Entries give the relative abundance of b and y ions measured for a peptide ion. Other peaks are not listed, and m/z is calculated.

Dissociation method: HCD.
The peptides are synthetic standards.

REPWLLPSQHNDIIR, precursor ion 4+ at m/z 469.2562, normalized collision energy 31
175.119=15[y1] 285.145=8[b4++] 286.151=7[b2] 288.203=3[y2] 341.687=3[b5++] 360.525=11[y9+++]
383.204=2[b3] 384.212=12[y6++] 398.219=3[y10+++] 401.287=7[y3] 435.914=1[y11+++] 448.241=2[y7++]
491.757=15[y8++] 516.314=4[y4] 530.291=1[y13+++] 540.283=100[y9++] 554.301=2[b9++] 567.302=1[b14+++]
569.283=31[b4] 596.825=12[y10++] 630.357=14[y5] 653.367=1[y11++] 682.367=53[b5] 767.416=18[y6]
795.451=5[b6] 895.474=3[y7] 982.506=9[y8] 1079.559=1[y9]

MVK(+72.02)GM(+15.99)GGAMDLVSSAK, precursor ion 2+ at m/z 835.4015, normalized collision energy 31
147.113=87[y1] 218.150=28[y2] 231.116=38[b2] 305.182=36[y3] 392.214=100[y4] 431.232=99[b3]
461.239=1[y9++] 488.254=28[b4] 491.282=30[y5] 590.264=14[b11++] 591.778=12[y12++] 604.366=18[y6]
635.289=13[b5] 719.393=22[y7] 720.347=49[y14++] 850.434=39[y8] 921.471=12[y9] 1035.514=55[y11]
1066.437=5[b10] 1182.549=24[y12] 1239.571=89[y13] 1439.687=19[y14] 1538.755=2[y15]

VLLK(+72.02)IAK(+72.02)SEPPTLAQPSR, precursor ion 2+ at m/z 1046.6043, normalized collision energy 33
175.119=5[y1] 213.160=16[b2] 326.244=7[b3] 359.204=23[y3] 483.772=1[y9++] 487.262=6[y4]
526.360=21[b4] 558.299=7[y5] 639.444=6[b5] 671.383=2[y6] 710.481=5[b6] 869.484=4[y8]
910.597=3[b7] 966.537=100[y9] 1095.579=18[y10] 1182.611=39[y11] 1382.727=19[y12] 1453.765=41[y13]
1566.849=18[y14] 1766.965=2[y15]

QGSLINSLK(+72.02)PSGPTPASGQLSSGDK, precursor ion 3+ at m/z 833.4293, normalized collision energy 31
147.113=30[y1] 186.087=26[b2] 273.119=29[b3] 386.203=9[b4] 406.193=5[y4] 493.225=55[y5]
499.287=25[b5] 507.285=18[b9++] 523.759=77[y11++] 574.283=2[y12++] 599.327=5[b11++] 606.309=32[y6]
613.330=4[b6] 622.810=11[y13++] 651.320=17[y14++] 694.836=5[y15++] 700.362=9[b7] 734.368=8[y7]
743.363=100[y16++] 791.389=20[y8] 813.446=38[b8] 843.421=8[y17++] 878.421=57[y9] 949.458=36[y10]
1003.531=15[b20++] 1013.563=31[b9] 1046.511=90[y11] 1147.559=4[y12] 1244.612=25[y13] 1301.633=18[y14]
1388.665=16[y15] 1485.718=7[y16]

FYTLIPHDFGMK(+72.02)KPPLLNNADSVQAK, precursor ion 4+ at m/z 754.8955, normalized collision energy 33
147.113=20[y1] 218.150=20[y2] 311.139=44[b2] 346.208=19[y3] 412.187=18[b3] 445.277=14[y4]
532.309=28[y5] 635.344=6[y12++] 647.336=33[y6] 683.870=100[y13++] 718.373=24[y7] 747.917=6[y14++]
761.391=20[y20+++] 793.742=66[y21+++] 831.437=12[y22+++] 832.416=22[y8] 847.975=4[y15++] 902.814=5[y24+++]
942.006=12[y17++] 946.459=22[y9] 1015.541=19[y18++] 1059.543=18[y10] 1073.054=31[y19++] 1141.583=6[y20++]
1172.627=5[y11] 1190.110=55[y21++] 1191.583=11[b10] 1269.680=20[y12] 1366.733=78[y13] 1494.828=4[y14]

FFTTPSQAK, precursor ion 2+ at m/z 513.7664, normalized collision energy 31
147.113=32[y1] 218.150=8[y2] 265.650=5[y5++] 295.144=31[b2] 346.208=6[y3] 396.192=6[b3]
433.241=10[y4] 440.232=3[y8++] 497.239=12[b4] 530.293=100[y5] 631.341=22[y6] 681.324=1[b6]
732.389=76[y7] 879.457=10[y8]

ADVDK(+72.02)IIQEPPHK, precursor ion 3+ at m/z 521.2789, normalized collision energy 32
147.113=31[y1] 187.071=62[b2] 191.116=2[y3++] 239.642=14[y4++] 284.172=13[y2] 286.140=19[b3]
301.145=12[b5++] 304.164=6[y5++] 381.224=18[y3] 401.167=2[b4] 414.229=4[b7++] 424.735=8[y7++]
478.277=100[y4] 581.335=6[y9++] 601.283=32[b5] 607.320=17[y5] 638.848=6[y10++] 688.383=9[y11++]
714.367=16[b6] 735.378=40[y6] 745.896=7[y12++] 848.462=42[y7] 955.509=2[b8] 961.547=17[y8]
1276.690=1[y10]

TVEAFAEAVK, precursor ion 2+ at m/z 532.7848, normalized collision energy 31
147.113=33[y1] 201.123=85[b2] 246.181=10[y2] 259.153=3[y5++] 317.218=17[y3] 330.166=31[b3]
332.687=1[y6++] 446.261=21[y4] 517.298=13[y5] 548.271=1[b5] 619.309=1[b6] 664.366=28[y6]
735.404=37[y7] 864.446=100[y8] 963.515=4[y9]

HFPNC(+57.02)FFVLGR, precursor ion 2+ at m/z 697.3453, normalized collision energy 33
175.119=11[y1] 232.140=3[y2] 285.135=55[b2] 345.224=3[y3] 444.293=2[y4] 555.282=3[y9++]
591.361=4[y5] 738.430=4[y6] 898.460=6[y7] 1012.503=7[y8] 1109.556=100[y9] 1256.625=9[y10]

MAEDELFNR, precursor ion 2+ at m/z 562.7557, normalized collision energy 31
175.119=21[y1] 203.085=78[b2] 289.162=17[y2] 332.127=11[b3] 436.230=49[y3] 447.154=7[b4]
461.717=1[y7++] 549.314=37[y4] 576.197=2[b5] 678.357=55[y5] 689.281=1[b6] 793.384=79[y6]
836.349=1[b7] 922.427=100[y7] 950.392=1[b8] 993.464=92[y8]

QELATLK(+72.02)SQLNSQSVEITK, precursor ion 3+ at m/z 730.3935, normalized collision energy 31
147.113=57[y1] 248.160=41[y2] 258.108=40[b2] 295.181=2[y5++] 361.245=22[y3] 371.193=33[b3]
428.742=26[b7++] 442.230=11[b4] 472.258=22[b8++] 490.287=25[y4] 503.264=4[y9++] 543.277=37[b5]
589.356=24[y5] 623.836=6[y11++] 656.361=52[b6] 676.388=72[y6] 693.367=1[b12++] 757.396=6[b13++]
804.446=29[y7] 850.447=2[b15++] 856.477=13[b7] 891.478=59[y8] 943.509=1[b8] 971.510=10[b17++]
1005.521=100[y9] 1071.568=12[b9] 1118.605=46[y10] 1184.652=1[b10] 1246.664=1[y11] 1298.695=1[b11]
1333.696=22[y12]